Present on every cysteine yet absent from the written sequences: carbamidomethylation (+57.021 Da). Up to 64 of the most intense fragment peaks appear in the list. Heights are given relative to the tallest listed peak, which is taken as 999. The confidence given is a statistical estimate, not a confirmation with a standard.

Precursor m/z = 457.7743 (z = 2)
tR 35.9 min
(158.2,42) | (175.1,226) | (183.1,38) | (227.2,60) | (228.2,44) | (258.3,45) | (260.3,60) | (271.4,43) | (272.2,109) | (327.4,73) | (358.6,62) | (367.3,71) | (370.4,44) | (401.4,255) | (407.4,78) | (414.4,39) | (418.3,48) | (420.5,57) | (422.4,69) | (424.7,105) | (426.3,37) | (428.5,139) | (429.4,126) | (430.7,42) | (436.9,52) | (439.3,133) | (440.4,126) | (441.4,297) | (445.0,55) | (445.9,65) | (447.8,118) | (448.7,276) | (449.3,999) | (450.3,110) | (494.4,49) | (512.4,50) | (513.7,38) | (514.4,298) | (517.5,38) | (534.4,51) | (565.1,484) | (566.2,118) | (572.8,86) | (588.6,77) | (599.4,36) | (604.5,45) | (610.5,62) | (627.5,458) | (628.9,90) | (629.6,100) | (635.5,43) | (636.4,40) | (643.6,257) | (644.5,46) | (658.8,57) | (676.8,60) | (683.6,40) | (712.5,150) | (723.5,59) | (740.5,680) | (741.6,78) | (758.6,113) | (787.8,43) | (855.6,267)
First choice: RDLEIIR (confidence 90%)
Molecular formula: C39H71N13O12
Theoretical neutral mass: 913.5345 Da
Precursor mass error: -0.5 ppm
Share of listed intensity explained: 39%
Backbone bonds with an ion: 5 of 6
Measured neutral mass: 913.534 Da
Order not shown by the fragments: L3-E4
Peaks accounted for: 175.1 is y1, 401.4 is y3, 643.6 is y5, 758.6 is y6, 272.2 is b2, 514.4 is b4, 627.5 is b5, 740.5 is b6, 158.2 is y1-NH3, 512.4 is y4-H2O, 367.3 is b3-H2O, 610.5 is b5-NH3, 723.5 is b6-NH3, 599.4 is a5, 712.5 is a6, 448.7 is p-H2O 2+, 644.5 is y5 isotope

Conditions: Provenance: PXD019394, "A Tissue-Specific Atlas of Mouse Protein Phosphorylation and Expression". Sample organism: Mus musculus. Recorded for this sample: run type: fraction series; material: brain; extract: whole proteome, in-gel tryptic digest; fraction: 12. The proteins underwent trypsin digestion. For these measurements the instrument was LTQ Orbitrap and fragmentation was done by CID. Low-resolution MS/MS; allow 0.5 m/z on fragment masses.